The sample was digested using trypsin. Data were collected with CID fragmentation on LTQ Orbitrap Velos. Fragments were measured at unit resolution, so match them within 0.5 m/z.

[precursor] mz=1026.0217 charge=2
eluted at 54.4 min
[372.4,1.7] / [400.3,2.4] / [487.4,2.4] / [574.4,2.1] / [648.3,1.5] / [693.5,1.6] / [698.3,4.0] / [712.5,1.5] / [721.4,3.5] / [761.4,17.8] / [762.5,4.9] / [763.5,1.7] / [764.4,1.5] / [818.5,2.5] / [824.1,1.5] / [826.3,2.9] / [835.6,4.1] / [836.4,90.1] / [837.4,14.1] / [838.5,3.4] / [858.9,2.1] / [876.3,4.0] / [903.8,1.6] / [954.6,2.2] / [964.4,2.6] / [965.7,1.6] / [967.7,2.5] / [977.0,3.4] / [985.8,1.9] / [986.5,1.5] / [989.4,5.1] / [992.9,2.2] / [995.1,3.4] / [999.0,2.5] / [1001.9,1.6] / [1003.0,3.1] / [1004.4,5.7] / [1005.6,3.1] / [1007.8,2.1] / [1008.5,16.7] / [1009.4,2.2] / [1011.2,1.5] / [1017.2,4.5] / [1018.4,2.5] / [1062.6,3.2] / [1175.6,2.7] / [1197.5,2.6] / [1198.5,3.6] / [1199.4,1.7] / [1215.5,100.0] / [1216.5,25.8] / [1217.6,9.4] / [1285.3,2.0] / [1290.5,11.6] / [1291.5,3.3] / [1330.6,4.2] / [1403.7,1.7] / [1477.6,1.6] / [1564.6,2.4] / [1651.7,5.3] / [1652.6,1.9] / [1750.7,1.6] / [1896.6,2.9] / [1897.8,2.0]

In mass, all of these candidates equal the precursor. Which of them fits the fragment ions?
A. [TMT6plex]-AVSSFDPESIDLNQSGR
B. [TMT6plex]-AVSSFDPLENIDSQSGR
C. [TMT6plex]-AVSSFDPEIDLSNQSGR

C. b and y ions with a match: 15 for A, 16 for B and 20 for C.

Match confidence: 99%
Interpreted peaks: 400.3 b2 | 487.4 b3 | 574.4 b4 | 648.3 y6 | 721.4 b5 | 761.4 y7 | 762.5 y7 M+1 | 818.5 b6-H2O | 826.3 y15^2 | 836.4 b6 | 837.4 b6 M+1 | 876.3 y8 | 989.4 y9 | 1062.6 b8 | 1175.6 b9 | 1197.5 y11-H2O | 1198.5 y11-NH3 | 1199.4 y11-NH3 M+1 | 1215.5 y11 | 1216.5 y11 M+1 | 1290.5 b10 | 1291.5 b10 M+1 | 1330.6 y12 | 1403.7 b11 | 1564.6 y14 | 1651.7 y15 | 1652.6 y15 M+1